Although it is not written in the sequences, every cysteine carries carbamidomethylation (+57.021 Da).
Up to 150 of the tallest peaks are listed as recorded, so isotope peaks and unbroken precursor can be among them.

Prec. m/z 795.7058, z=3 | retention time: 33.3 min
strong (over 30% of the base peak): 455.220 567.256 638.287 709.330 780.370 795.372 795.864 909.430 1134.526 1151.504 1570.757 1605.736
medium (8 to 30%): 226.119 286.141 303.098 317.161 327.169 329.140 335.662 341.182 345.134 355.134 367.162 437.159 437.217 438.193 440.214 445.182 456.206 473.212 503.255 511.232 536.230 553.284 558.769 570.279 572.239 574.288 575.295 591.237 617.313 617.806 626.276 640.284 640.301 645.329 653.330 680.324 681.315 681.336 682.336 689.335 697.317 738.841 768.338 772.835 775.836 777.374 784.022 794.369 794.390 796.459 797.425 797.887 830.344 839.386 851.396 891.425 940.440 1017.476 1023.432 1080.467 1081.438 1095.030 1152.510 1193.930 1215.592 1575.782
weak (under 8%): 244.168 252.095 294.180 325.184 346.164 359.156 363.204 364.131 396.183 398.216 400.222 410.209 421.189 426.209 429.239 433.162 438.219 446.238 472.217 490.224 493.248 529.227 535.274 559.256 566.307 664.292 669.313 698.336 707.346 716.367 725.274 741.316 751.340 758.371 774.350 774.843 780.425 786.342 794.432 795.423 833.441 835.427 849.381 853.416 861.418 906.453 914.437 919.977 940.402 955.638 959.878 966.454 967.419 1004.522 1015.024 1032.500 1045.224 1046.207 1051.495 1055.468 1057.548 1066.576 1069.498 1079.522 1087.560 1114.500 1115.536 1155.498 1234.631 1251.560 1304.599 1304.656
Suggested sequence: QTGPAPELDPQVADDAAAAGM(ox)TSR, 90%
Modifications: oxidation on M21; Monoisotopic mass: 2384.0914 Da; Precursor error: +1.7 ppm; Intensity explained: 43%; Source protein: Uncharacterized protein (CCNA_01581, A0A0H3C8B7); Order taken from the database: Q1-A5, P6-E7, L8-D9, P10-Q11, V12-A13, G20-M21, T22-R24
Fragment annotation: 455.220: b5, 567.256: y5, 1134.526: b11, 709.330: y7, 909.430: b9, 1605.736: b16, 780.370: y8, 638.287: y6, 503.255: y5-CH4SO, 738.841: y15++, 680.324: internal PELDPQ, 645.329: y7-CH4SO, 626.276: y13++, 777.374: b8-NH3, 851.396: y9, 437.217: b5-H2O, 226.119: internal PQ, 891.425: b9-H2O, 367.162: b4-NH3, 286.141: internal VAD, 1081.438: y11, 681.315: b7, 1215.592: b12-H2O, 438.193: b5-NH3, 440.214: internal DPQV, 346.164: y7-H2O++, 438.219: b5-H2O iso1, 426.209: y9++, 325.184: internal PQV, 716.367: y8-CH4SO, 1304.656: b13, 363.204: y3, 664.292: b7-NH3, 1251.560: y13, 446.238: y4-CH4SO, 1069.498: y22-H2O++

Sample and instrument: Derived from Caulobacter vibrioides NA1000. Experimental condition: strain: NA1000; material: whole cells. The digesting enzyme was trypsin. The instrument in this experiment was timsTOF Pro.